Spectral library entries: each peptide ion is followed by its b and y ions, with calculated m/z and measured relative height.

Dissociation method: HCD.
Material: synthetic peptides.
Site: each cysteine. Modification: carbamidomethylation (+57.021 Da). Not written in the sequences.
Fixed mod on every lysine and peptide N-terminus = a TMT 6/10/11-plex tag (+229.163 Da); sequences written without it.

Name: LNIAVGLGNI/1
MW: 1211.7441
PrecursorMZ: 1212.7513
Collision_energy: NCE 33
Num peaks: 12
343.2543 16 b1
457.2972 42 b2
473.2718 2 y5
570.3813 51 b3
572.3402 2 y6
641.4184 100 b4
643.3774 1 y7
740.4868 65 b5
797.5082 47 b6
910.5923 23 b7
967.6138 10 b8
1081.6567 11 b9

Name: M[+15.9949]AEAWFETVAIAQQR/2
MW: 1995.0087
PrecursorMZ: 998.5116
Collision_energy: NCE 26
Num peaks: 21
175.1190 36 y1
303.1775 20 y2
377.2056 66 b1
431.2361 30 y3
448.2427 46 b2
502.2732 89 y4
577.2853 100 b3
615.3573 33 y5
648.3224 89 b4
686.3944 51 y6
785.4628 25 y7
834.4017 73 b5
886.5105 76 y8
981.4702 34 b6
1015.5531 61 y9
1110.5127 30 b7
1162.6215 74 y10
1310.6288 20 b9
1348.7008 64 y11
1381.6660 22 b10
1419.7379 50 y12

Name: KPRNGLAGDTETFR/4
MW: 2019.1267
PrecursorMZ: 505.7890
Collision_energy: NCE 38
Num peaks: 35
175.1190 67 y1
212.1212 1 y3++
280.8655 8 b3+++
294.2177 15 b1++
318.8798 3 b4+++
322.1874 18 y2
327.1663 2 y5++
337.8870 13 b5+++
375.5817 13 b6+++
399.2607 14 b7+++
418.2679 10 b8+++
420.7946 3 b3++
423.2350 67 y3
456.6102 100 b9+++
477.8161 2 b4++
490.2927 66 b10+++
533.3069 19 b11+++
552.2776 42 y4
562.8688 17 b6++
566.9895 3 b12+++
587.4281 7 b1
598.3874 11 b7++
616.0123 12 b13+++
626.8981 14 b8++
653.3253 49 y5
684.4116 61 b9++
717.3602 8 y13++
734.9354 9 b10++
768.3522 12 y6
799.4567 11 b11++
825.3737 23 y7
849.9806 2 b12++
896.4108 15 y8
1066.5164 2 y10
1180.5593 2 y11

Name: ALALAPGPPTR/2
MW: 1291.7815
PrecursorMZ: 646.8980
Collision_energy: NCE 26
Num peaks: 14
175.1190 15 y1
301.2073 49 b1
414.2914 35 b2
470.2722 6 y4
485.3285 46 b3
598.4125 47 b4
624.3464 69 y6
669.4497 100 b5
695.3835 32 y7
808.4676 39 y8
823.5239 23 b7
879.5047 42 y9
992.5887 52 y10
1118.6771 10 b10

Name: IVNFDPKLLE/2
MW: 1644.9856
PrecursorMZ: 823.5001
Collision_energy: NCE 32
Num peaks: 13
343.2543 18 b1
442.3227 9 b2
556.3656 5 b3
636.8895 9 b7++
693.4315 14 b8++
703.4340 5 b4
749.9735 18 b9++
818.4610 89 b5
828.5392 100 y5
943.5662 5 y6
1090.6345 5 y7
1204.6775 9 y8
1303.7460 14 y9

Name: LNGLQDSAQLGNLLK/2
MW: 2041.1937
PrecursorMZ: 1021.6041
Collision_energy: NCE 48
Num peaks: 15
343.2543 84 b1
376.2757 92 y1
457.2972 84 b2
489.3598 33 y2
514.3187 100 b3
602.4438 14 y3
627.4027 56 b4
716.4868 4 y4
755.4613 28 b5
773.5082 11 y5
870.4882 65 b6
886.5923 5 y6
957.5203 24 b7
1028.5574 15 b8
1156.6160 10 b9

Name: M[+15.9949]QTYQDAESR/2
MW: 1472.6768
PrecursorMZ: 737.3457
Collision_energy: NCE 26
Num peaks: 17
175.1190 13 y1
262.1510 77 y2
377.2056 14 b1
391.1936 2 y3
462.2307 100 y4
505.2642 4 b2
577.2576 4 y5
606.3119 6 b3
769.3752 8 b4
868.3795 9 y7
897.4338 6 b5
969.4272 6 y8
1012.4607 64 b6
1083.4978 6 b7
1097.4858 14 y9
1212.5404 45 b8
1299.5724 7 b9

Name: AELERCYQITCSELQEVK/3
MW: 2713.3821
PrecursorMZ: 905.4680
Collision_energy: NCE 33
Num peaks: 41
301.2073 18 b1
376.2757 100 y1
414.7425 11 b5++
430.2499 28 b2
475.3441 58 y2
494.7578 6 b6++
543.3340 16 b3
576.2895 5 b7++
604.3867 42 y3
640.3188 46 b8++
672.3766 22 b4
696.8608 15 b9++
732.4453 38 y4
747.3846 15 b10++
827.4000 15 b11++
828.4777 6 b5
845.5294 25 y5
870.9160 20 b12++
935.4373 52 b13++
974.5720 11 y6
988.5084 3 b6
991.9793 17 b14++
1022.0137 4 y14++
1056.0085 14 b15++
1061.6040 13 y7
1086.5349 2 y15++
1120.5299 13 b16++
1143.0770 4 y16++
1151.5717 6 b7
1170.0641 3 b17++
1207.5983 4 y17++
1221.6346 10 y8
1279.6302 34 b8
1322.6824 11 y9
1392.7144 7 b9
1435.7664 3 y10
1493.7620 3 b10
1563.8250 2 y11
1869.8673 6 b13
1886.9189 2 y13
1982.9513 2 b14